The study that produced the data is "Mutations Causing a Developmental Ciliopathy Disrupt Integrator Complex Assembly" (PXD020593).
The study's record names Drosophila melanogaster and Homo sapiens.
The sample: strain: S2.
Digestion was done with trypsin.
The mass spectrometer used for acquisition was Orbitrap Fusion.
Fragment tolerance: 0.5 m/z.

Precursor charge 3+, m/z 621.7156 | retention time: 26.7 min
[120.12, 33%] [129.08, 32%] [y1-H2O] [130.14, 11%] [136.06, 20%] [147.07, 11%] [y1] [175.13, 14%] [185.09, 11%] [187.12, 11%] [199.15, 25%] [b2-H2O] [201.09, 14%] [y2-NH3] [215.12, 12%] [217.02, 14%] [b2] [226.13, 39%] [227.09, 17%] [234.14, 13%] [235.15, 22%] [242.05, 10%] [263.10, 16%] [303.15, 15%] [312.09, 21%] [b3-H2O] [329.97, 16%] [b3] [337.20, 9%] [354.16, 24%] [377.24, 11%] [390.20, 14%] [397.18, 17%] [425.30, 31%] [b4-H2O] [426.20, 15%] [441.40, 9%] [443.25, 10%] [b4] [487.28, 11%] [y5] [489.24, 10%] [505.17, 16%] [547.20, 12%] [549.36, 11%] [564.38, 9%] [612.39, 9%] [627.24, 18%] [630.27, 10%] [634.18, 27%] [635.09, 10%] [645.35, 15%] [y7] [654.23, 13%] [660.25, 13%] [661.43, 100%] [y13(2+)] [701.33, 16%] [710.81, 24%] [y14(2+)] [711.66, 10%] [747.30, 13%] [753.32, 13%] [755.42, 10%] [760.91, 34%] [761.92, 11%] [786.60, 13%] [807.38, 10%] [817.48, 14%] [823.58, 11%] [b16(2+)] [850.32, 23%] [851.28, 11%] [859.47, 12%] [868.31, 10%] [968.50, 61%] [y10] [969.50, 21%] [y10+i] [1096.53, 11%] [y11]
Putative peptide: ESLLVPQKPIISAVGLAK
Match confidence: firm
Also possible: none
Modifications: none; Precursor mass error: +0.5 ppm; Intensity explained: 38%; Measured neutral mass: 1862.125 Da